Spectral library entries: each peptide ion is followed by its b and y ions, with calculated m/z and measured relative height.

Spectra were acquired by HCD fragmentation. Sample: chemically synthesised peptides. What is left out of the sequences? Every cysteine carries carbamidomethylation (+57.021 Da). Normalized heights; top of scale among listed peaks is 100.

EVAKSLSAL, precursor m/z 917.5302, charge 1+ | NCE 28
(229.118, 17%) b2, (300.155, 30%) b3, (428.250, 45%) b4,
(515.282, 87%) b5, (618.382, 73%) y6, (628.366, 100%) b6,
(689.419, 62%) y7, (715.398, 74%) b7, (786.436, 97%) b8,
(788.488, 7%) y8

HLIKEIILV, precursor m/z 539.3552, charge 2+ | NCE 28
(118.086, 9%) y1, (231.170, 66%) y2, (251.150, 45%) b2,
(311.190, 2%) b5^2+, (344.254, 3%) y3, (364.234, 16%) b3,
(367.732, 32%) b6^2+, (424.274, 96%) b7^2+, (480.816, 63%) b8^2+,
(492.329, 5%) b4, (621.372, 16%) b5, (714.476, 4%) y6,
(734.456, 58%) b6, (827.560, 22%) y7, (847.540, 100%) b7,
(940.644, 8%) y8, (960.624, 13%) b8

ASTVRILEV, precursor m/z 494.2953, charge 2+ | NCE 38
(118.086, 84%) y1, (159.076, 32%) b2, (247.129, 8%) y2,
(258.150, 6%) b5^2+, (260.124, 3%) b3, (314.692, 2%) b6^2+,
(315.203, 1%) y5^2+, (359.193, 4%) b4, (360.213, 1%) y3,
(515.294, 100%) b5, (628.378, 52%) b6, (629.398, 57%) y5,
(728.466, 53%) y6, (741.462, 42%) b7, (829.514, 94%) y7,
(870.504, 45%) b8, (916.546, 37%) y8

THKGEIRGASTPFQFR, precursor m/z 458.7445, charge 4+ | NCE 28
(175.119, 7%) y1, (225.627, 1%) y3^2+, (239.114, 19%) b2,
(322.187, 21%) y2, (346.521, 1%) b10^3+, (347.687, 37%) y5^2+,
(367.209, 3%) b3, (380.204, 2%) b11^3+, (450.246, 62%) y3,
(475.762, 5%) b9^2+, (519.278, 23%) b10^2+, (553.273, 1%) b5,
(553.286, 1%) b15^3+, (569.802, 100%) b11^2+, (597.314, 36%) y4,
(618.328, 1%) b12^2+, (691.862, 7%) b13^2+, (694.367, 18%) y5

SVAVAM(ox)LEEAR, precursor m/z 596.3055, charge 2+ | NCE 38
(175.119, 16%) y1, (187.108, 100%) b2, (246.156, 28%) y2,
(258.145, 74%) b3, (357.213, 3%) b4, (375.199, 14%) y3,
(382.684, 4%) y6^2+, (418.203, 2%) y7^2+, (428.250, 1%) b5,
(467.737, 1%) y8^2+, (504.241, 15%) y4, (617.325, 24%) y5,
(764.361, 9%) y6, (835.398, 19%) y7, (934.466, 4%) y8,
(1005.503, 7%) y9

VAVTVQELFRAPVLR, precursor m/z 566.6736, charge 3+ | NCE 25
(171.113, 34%) b2, (175.119, 1%) y1, (242.666, 1%) y4^2+,
(270.181, 7%) b3, (288.203, 1%) y2, (356.235, 1%) y6^2+,
(371.229, 3%) b4, (429.769, 2%) y7^2+, (470.297, 1%) b5,
(484.324, 1%) y4, (486.311, 2%) y8^2+, (550.832, 4%) y9^2+,
(555.361, 1%) y5, (572.330, 1%) b10^2+, (598.356, 1%) b6,
(607.848, 1%) b11^2+, (614.862, 24%) y10^2+, (656.375, 1%) b12^2+,
(664.396, 31%) y11^2+, (705.909, 1%) b13^2+, (714.920, 100%) y12^2+,
(727.398, 1%) b7, (764.454, 96%) y13^2+, (799.972, 35%) y14^2+,
(840.483, 1%) b8

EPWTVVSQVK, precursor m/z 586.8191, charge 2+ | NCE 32
(147.113, 14%) y1, (227.103, 3%) b2, (246.181, 14%) y2,
(374.240, 7%) y3, (413.182, 1%) b3, (461.272, 61%) y4,
(473.771, 3%) y8^2+, (514.230, 1%) b4, (522.298, 8%) y9^2+,
(560.340, 100%) y5, (613.298, 1%) b5, (659.409, 71%) y6,
(712.366, 1%) b6, (760.456, 68%) y7, (946.536, 30%) y8,
(1043.588, 1%) y9

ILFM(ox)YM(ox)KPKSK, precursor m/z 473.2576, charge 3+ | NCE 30
(147.113, 18%) y1, (227.175, 18%) b2, (234.145, 6%) y2,
(362.240, 1%) y3, (449.247, 5%) y7^2+, (459.293, 9%) y4,
(522.764, 13%) y8^2+, (587.388, 3%) y5, (596.299, 100%) y9^2+,
(652.841, 58%) y10^2+, (897.486, 7%) y7